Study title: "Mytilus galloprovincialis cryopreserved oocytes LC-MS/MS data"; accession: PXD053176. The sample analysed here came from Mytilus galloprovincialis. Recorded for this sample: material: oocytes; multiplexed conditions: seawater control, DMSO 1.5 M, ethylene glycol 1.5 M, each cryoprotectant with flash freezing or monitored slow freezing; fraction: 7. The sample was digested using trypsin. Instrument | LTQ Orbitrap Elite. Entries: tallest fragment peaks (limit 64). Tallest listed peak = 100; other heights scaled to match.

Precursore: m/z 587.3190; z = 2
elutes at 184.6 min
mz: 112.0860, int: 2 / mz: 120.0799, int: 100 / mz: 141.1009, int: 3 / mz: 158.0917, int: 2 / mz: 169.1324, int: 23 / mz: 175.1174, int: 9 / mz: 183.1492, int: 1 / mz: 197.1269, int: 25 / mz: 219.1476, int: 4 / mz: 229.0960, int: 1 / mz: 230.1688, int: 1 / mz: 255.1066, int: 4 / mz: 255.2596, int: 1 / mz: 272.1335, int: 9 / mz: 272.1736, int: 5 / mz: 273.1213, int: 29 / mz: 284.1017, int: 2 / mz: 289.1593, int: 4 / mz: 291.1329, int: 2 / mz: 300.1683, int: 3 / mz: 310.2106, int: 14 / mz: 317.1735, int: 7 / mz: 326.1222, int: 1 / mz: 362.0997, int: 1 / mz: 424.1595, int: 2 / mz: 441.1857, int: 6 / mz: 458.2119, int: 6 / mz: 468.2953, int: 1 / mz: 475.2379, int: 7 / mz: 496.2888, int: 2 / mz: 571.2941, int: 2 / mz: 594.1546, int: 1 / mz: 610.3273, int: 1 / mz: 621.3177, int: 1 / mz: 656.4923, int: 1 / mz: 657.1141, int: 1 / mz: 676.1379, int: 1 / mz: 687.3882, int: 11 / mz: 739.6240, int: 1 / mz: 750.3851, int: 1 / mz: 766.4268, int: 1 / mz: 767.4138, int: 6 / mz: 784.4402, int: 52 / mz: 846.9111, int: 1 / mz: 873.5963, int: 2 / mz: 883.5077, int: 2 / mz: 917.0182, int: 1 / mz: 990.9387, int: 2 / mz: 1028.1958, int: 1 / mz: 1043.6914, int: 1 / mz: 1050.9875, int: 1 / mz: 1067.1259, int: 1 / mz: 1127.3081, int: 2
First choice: [Acetyl]-TFVPVLWNR, probability 0.99
Modifications: acetylation on the N-terminus
Formula: C57H84N14O13
Theoretical neutral mass: 1172.6342 Da
Error: -9.2 ppm
Matched intensity: 84%
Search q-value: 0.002
Measured neutral mass: 1172.623 Da
Order taken from the database: T1-F2, V5-L6
Identified fragments:
immonium R-NH3	112.0860
immonium F	120.0799
y1-NH3	158.0917
int. VP-CO	169.1324
y1	175.1174
int. VP	197.1269
y2-NH3	272.1335
int. LW-CO	272.1736
b2-H2O	273.1213
y2	289.1593
b2	291.1329
int. LW	300.1683
int. PVL	310.2106
y3-NH3	458.2119
y3	475.2379
int. PVLW	496.2888
y4-NH3	571.2941
int. PVLWN	610.3273
y5	687.3882
y6-NH3	767.4138
y6	784.4402
y7	883.5077